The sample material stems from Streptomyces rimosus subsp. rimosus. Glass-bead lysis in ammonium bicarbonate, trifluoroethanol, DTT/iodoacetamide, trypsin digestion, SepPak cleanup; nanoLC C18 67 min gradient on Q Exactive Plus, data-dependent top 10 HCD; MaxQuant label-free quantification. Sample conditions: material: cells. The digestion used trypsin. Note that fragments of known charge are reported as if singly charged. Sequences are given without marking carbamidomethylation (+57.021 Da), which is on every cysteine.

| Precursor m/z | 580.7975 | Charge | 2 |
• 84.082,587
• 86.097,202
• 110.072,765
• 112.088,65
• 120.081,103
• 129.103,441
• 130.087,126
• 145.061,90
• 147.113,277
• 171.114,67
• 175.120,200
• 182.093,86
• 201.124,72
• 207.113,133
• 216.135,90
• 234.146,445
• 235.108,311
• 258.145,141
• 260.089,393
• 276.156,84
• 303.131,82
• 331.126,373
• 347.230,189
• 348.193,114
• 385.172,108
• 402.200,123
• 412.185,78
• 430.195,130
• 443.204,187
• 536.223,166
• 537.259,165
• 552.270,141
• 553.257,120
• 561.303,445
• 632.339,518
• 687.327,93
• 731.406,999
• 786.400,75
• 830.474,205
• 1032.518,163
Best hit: SGDAVVAPSTTR
Reliability: 99%
Mods: none
Molecular formula: C47H81N15O19
Mass error: -2.5 ppm
Measured neutral mass: 1159.580 Da
Residues whose order the peaks leave open: S1-G2, P8-T11
Peak annotations:
112.088 → R-NH3 immonium
145.061 → b2
175.120 → y1
260.089 → b3
303.131 → a4
331.126 → b4
402.200 → a5
412.185 → b5-H2O
430.195 → b5
561.303 → y5
632.339 → y6
731.406 → y7
830.474 → y8